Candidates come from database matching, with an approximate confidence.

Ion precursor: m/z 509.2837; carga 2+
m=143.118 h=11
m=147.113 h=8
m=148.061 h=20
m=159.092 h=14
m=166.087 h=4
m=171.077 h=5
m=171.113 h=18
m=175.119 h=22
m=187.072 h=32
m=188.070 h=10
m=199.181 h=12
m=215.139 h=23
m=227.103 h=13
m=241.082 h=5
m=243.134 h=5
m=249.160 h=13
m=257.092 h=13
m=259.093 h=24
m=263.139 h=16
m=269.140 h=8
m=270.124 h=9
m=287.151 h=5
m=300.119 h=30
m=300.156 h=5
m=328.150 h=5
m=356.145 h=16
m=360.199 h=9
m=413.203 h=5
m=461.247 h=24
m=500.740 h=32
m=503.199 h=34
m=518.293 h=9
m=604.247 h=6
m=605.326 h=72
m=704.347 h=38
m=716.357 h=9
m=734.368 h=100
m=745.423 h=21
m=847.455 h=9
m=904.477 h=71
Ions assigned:
143.118  a2
171.113  b2
175.119  y1
215.139  int TL
243.134  int IE
300.156  int GIE
518.293  y4
605.326  y5
716.357  y6-H2O
734.368  y6
847.455  y7
904.477  y8
Candidate sequences: {"LGIESTLER": "secure"}
Modifications: none | Elemental formula: C43H76N12O16 | Error: +2.6 ppm | Protein's organism: Mus musculus | Order not shown by the fragments: T6-E8

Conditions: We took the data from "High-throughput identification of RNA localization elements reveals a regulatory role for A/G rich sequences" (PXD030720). Species of origin: Mus musculus. The study identifies RNA sequence elements in mouse 3′ UTRs that direct transcripts to neurites, using a massively parallel reporter assay in neuronal cell lines. Proteins binding the identified localization elements were found by pull-down with desthiobiotinylated RNA probes from lysates of differentiated CAD or N2a cells, followed by LC-MS/MS. Experimental condition: material: RNA pull-down eluate from differentiated neuronal cell lysate; extract: desthiobiotinylated RNA affinity purification. The peptides result from digestion with trypsin. The data come from Q Exactive HF. Peaks come from MaxQuant's processed lists, in which most multiply charged fragments are given as 1+.